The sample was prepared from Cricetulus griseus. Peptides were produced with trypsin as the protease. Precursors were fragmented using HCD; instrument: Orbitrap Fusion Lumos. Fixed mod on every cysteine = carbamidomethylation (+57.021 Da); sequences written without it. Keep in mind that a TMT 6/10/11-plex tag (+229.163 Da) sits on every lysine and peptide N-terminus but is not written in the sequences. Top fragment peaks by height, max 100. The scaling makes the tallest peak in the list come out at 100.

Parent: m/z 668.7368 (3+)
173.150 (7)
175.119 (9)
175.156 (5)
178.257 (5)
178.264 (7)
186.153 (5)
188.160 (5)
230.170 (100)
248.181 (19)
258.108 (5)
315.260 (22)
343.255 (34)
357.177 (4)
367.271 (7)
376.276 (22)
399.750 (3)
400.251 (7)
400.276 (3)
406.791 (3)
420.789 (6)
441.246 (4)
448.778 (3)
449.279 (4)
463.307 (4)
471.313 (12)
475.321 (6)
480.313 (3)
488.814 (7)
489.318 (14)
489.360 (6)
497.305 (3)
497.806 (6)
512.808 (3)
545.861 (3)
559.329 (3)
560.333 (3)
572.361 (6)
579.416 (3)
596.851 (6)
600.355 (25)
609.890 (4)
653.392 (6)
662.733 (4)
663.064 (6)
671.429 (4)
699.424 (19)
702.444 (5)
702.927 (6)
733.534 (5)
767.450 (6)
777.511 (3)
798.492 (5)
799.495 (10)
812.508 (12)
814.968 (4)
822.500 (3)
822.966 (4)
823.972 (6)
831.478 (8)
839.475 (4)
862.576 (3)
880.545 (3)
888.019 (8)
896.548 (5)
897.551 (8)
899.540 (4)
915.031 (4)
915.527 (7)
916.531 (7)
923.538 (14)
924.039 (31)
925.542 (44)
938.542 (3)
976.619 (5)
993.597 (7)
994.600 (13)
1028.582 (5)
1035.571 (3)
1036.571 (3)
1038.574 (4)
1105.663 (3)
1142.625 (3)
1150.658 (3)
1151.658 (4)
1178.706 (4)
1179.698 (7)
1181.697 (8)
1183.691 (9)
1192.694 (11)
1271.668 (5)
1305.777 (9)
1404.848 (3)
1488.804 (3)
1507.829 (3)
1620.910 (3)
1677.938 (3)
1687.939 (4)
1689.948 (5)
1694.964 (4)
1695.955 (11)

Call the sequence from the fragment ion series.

Neutral precursor mass: 2003.189 Da, from m/z 668.7368 at charge 3+.

Series: y; read from: C-terminus; start: water plus a proton (19.018):
y1 376.276: +357.258 = K(+229.16)
y2 733.534: +357.258 = K(+229.16)
y3 862.576: +129.042 = E
y4 976.619: +114.043 = N
y5 1105.663: +129.044 = E
y6 1192.694: +87.031 = S
y7 1305.777: +113.083 = L/I
y8 1404.848: +99.071 = V
Step from the last y ion to MH+: 599.35 = a gap of unknown composition

b ions in order from the N-terminus, measured from a proton (1.007):
b1 343.255: +342.248 = L/I with the terminal +229.16
b2 471.313: +128.058 = Q
b3 600.355: +129.042 = E
b4 699.424: +99.069 = V
b5 812.508: +113.084 = L/I
b6 899.540: +87.032 = S
b7 1028.582: +129.042 = E
b8 1142.625: +114.043 = N
b9 1271.668: +129.043 = E
How far from the last b ion to MH+ minus water? 714.52 = a gap consistent with K(+229.16) + K(+229.16)

Peptide: LQEVLSENEKK | calculated mass: 2003.187 Da. Caveat: nothing in these steps tells L from I.

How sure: 0.99
Annotated peaks:
- y1, 376.276
- y2, 733.534
- y2 2+, 367.271
- y3, 862.576
- y4, 976.619
- y4 2+, 488.814
- y5, 1105.663
- y6, 1192.694
- y6 2+, 596.851
- y7, 1305.777
- y7 2+, 653.392
- y8, 1404.848
- y8 2+, 702.927
- y9 2+, 767.450
- y10 2+, 831.478
- b1, 343.255
- b2, 471.313
- b3, 600.355
- b4, 699.424
- b5, 812.508
- b6, 899.540
- b7, 1028.582
- b8, 1142.625
- b9, 1271.668
- b10 2+, 814.968
- y10-NH3 2+, 822.966
- a1, 315.260
- a3, 572.361
- a4, 671.429
- p-H2O 3+, 662.733
- p-NH3 3+, 663.064
- int(QEV), 357.177
- whole tag, 230.170